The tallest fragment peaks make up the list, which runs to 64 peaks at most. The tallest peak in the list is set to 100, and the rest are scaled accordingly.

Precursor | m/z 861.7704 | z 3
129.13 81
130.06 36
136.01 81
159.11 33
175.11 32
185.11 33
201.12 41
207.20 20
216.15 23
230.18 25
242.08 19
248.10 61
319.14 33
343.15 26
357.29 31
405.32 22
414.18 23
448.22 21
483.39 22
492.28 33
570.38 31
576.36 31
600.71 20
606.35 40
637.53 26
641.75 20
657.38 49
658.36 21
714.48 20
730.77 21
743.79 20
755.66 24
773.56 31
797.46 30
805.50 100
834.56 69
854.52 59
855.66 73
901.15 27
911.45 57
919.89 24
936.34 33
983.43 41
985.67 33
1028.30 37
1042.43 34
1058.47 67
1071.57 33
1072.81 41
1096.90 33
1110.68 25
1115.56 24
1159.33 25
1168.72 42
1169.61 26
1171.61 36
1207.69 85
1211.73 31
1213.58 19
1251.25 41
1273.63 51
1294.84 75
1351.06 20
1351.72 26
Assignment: KLGGDVSPTQIDVSQFGSFKEDTK
Certainty: high
Intensity explained: 31%
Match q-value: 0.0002
Species: Mus musculus
Assigned peaks:
129.13 81 y1-H2O
130.06 36 unknown
136.01 81 unknown
159.11 33 unknown
175.11 32 unknown
185.11 33 unknown
201.12 41 unknown
207.20 20 unknown
216.15 23 unknown
230.18 25 y2-H2O
242.08 19 b2
248.10 61 y2
319.14 33 unknown
343.15 26 unknown
357.29 31 unknown
405.32 22 unknown
414.18 23 unknown
448.22 21 unknown
483.39 22 unknown
492.28 33 y4
570.38 31 b6
576.36 31 unknown
600.71 20 unknown
606.35 40 b12(2+)
637.53 26 unknown
641.75 20 unknown
657.38 49 b7
658.36 21 b7 13C
714.48 20 unknown
730.77 21 unknown
743.79 20 unknown
755.66 24 unknown
773.56 31 unknown
797.46 30 unknown
805.50 100 unknown
834.56 69 unknown
854.52 59 y7
855.66 73 unknown
901.15 27 unknown
911.45 57 y8
919.89 24 unknown
936.34 33 unknown
983.43 41 b10
985.67 33 unknown
1028.30 37 unknown
1042.43 34 unknown
1058.47 67 y9
1071.57 33 unknown
1072.81 41 unknown
1096.90 33 unknown
1110.68 25 unknown
1115.56 24 unknown
1159.33 25 unknown
1168.72 42 b22(2+)
1169.61 26 unknown
1171.61 36 y22(2+)
1207.69 85 unknown
1211.73 31 b12
1213.58 19 unknown
1251.25 41 unknown
1273.63 51 y11
1294.84 75 unknown
1351.06 20 unknown
1351.72 26 unknown

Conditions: organism=Mus musculus. Sample conditions: strain: Swiss; material: brain synaptic membrane fraction; time: postnatal day 15; extract: immunoprecipitation, on-bead tryptic digest. Peptides were produced with trypsin as the protease. How were the spectra acquired? On Orbitrap Fusion Lumos, using HCD. Fragment masses are of low resolution, good to about 0.5 m/z.